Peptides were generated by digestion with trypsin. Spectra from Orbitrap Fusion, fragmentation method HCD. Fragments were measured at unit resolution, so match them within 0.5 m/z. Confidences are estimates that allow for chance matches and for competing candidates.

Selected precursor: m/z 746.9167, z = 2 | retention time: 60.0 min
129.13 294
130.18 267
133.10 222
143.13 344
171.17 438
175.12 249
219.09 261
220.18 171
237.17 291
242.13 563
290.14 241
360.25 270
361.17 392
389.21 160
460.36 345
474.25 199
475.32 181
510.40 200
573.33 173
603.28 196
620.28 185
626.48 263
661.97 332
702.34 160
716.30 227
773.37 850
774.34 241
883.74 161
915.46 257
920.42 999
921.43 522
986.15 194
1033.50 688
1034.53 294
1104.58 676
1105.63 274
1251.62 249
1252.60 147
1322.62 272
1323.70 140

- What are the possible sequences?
  AVAFALFGLQDRGK [99%]

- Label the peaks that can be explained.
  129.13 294 y1-H2O+
130.18 267 ?
133.10 222 ?
143.13 344 a2+
171.17 438 b2+
175.12 249 ?
219.09 261 ?
220.18 171 ?
237.17 291 ?
242.13 563 b3+
290.14 241 ?
360.25 270 y3+
361.17 392 a4+
389.21 160 b4+
460.36 345 b5+
474.25 199 ?
475.32 181 ?
510.40 200 ?
573.33 173 b6+
603.28 196 y5+
620.28 185 ?
626.48 263 y11++
661.97 332 y12++
702.34 160 b7-H2O+
716.30 227 y6+
773.37 850 y7+
774.34 241 y7+ isotope
883.74 161 ?
915.46 257 ?
920.42 999 y8+
921.43 522 y8+ isotope
986.15 194 ?
1033.50 688 y9+
1034.53 294 y9+ isotope
1104.58 676 y10+
1105.63 274 y10+ isotope
1251.62 249 y11+
1252.60 147 y11+ isotope
1322.62 272 y12+
1323.70 140 y12+ isotope

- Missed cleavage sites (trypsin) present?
  1; cleavage was missed after R12.